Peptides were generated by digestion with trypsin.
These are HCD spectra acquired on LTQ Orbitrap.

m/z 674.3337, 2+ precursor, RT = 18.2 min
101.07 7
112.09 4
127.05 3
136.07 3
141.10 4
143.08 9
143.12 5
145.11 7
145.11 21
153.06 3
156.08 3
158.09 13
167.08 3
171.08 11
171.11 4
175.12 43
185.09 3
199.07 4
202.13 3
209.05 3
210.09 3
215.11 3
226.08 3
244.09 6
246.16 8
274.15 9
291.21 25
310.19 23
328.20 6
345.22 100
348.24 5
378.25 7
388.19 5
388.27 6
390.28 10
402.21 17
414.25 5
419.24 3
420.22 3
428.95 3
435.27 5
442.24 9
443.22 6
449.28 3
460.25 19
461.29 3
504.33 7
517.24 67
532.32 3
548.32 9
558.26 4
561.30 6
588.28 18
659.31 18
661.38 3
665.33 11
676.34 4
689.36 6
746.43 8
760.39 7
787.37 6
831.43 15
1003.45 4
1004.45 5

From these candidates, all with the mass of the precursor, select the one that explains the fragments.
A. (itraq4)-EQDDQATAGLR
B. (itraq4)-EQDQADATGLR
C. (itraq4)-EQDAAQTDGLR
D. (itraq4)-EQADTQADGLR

Answer: C
Totals of matched b and y ions: 7 for A, 7 for B, 14 for C and 8 for D.

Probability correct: 0.99
Annotation: imm Q at 101.07 | imm R-NH3 at 112.09 | int AA at 143.08 | int GL-CO at 143.12 | y(1)-NH3 at 158.09 | int GL at 171.11 | y(1) at 175.12 | int QD at 244.09 | a(1) at 246.16 | b(1) at 274.15 | y(3)-NH3 at 328.20 | y(3) at 345.22 | b(2) at 402.21 | y(4)-H2O at 442.24 | y(4)-NH3 at 443.22 | y(4) at 460.25 | b(3) at 517.24 | y(5) at 561.30 | b(4) at 588.28 | b(5) at 659.31 | prec-H2O^2+ at 665.33 | y(6) at 689.36 | y(7) at 760.39 | b(6) at 787.37 | y(8) at 831.43 | b(8) at 1003.45